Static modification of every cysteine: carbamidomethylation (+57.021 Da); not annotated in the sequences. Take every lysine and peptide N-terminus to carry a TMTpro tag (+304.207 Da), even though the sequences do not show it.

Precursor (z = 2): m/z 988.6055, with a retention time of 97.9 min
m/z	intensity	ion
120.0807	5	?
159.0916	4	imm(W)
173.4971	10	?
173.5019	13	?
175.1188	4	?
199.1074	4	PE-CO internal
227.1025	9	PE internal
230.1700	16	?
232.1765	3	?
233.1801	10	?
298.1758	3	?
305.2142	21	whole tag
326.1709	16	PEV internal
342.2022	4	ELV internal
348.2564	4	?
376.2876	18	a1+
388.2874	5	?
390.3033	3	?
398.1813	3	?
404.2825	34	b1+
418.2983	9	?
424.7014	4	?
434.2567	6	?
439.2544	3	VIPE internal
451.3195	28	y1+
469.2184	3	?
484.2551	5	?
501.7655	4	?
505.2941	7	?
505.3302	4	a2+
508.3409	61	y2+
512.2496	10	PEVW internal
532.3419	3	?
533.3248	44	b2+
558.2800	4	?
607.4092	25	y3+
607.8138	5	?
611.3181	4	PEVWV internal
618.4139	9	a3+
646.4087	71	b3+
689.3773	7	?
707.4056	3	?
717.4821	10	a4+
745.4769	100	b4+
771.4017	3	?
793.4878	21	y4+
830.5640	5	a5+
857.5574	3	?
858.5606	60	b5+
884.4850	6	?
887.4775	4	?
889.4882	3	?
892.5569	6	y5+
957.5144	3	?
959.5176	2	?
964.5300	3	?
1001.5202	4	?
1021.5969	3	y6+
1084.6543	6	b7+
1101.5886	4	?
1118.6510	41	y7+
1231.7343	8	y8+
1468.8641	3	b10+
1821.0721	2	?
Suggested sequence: VELVIPEVWVGK (prob. 99%)
Modified residues: only the fixed ones | Calculated mass: 1975.2003 Da | Mass error: -2.0 ppm | Intensity explained: 78% | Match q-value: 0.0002 | Protein match: Alpha-mannosidase 2C1 (Man2c1, P21139) | Position in protein: 83-94 | Species: Rattus norvegicus | Precursor neutral mass: 1975.196 Da

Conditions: In terms of species, the sample is from Rattus norvegicus. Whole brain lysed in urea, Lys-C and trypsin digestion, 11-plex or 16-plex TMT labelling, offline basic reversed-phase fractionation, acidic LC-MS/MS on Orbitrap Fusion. Sample conditions: material: whole brain. The enzyme used for digestion was trypsin. MS2 spectra: HCD, acquired on Orbitrap Fusion.